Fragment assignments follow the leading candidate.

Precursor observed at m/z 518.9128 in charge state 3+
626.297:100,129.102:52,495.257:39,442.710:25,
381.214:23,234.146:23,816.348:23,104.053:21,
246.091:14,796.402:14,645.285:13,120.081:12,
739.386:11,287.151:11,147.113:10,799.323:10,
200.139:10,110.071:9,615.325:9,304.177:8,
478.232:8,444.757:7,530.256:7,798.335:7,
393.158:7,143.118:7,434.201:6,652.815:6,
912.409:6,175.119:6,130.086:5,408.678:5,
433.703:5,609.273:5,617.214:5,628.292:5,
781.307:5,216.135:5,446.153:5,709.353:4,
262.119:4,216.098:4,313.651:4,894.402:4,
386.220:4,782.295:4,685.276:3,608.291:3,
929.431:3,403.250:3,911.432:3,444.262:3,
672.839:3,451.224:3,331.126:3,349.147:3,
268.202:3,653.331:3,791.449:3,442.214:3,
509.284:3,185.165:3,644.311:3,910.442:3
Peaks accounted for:
m/z 104.053: imm. M
m/z 120.081: imm. F
m/z 129.102: y1-H2O
m/z 130.086: y1-NH3
m/z 147.113: y1
m/z 200.139: b2
m/z 216.098: int TN
m/z 216.135: y2-H2O
m/z 234.146: y2
m/z 246.091: int MN
m/z 262.119: int NF
m/z 313.651: y5²⁺
m/z 331.126: int TND
m/z 381.214: y3
m/z 393.158: int MNF
m/z 408.678: b8²⁺
m/z 446.153: int TNDD
m/z 478.232: y4-NH3
m/z 495.257: y4
m/z 530.256: b5
m/z 608.291: y5-H2O
m/z 609.273: y5-NH3
m/z 626.297: y5
m/z 645.285: b6
m/z 739.386: y6
m/z 796.402: y7
m/z 798.335: b8-H2O
m/z 799.323: b8-NH3
m/z 816.348: b8
m/z 910.442: y8
m/z 912.409: b9-NH3
m/z 929.431: b9
Potential peptides: {"AKTNDDNGLMNFSK": "99%"}
Modifications: none | Molecular formula: C64H103N19O24S | Monoisotopic mass: 1553.7144 Da | Error: +1.4 ppm | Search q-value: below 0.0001 | Taxon: Akkermansia muciniphila | Observed mass: 1553.717 Da | Residues whose order the peaks leave open: A1-K2, T3-D5

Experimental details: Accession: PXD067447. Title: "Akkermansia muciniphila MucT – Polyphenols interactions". The specimen is from Akkermansia muciniphila ATCC BAA-835. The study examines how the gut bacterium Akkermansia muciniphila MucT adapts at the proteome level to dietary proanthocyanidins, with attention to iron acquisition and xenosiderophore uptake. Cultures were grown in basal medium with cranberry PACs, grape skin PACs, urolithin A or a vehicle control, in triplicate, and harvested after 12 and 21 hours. Peptides were produced with trypsin as the protease. Measured on Orbitrap Exploris 480 (HCD).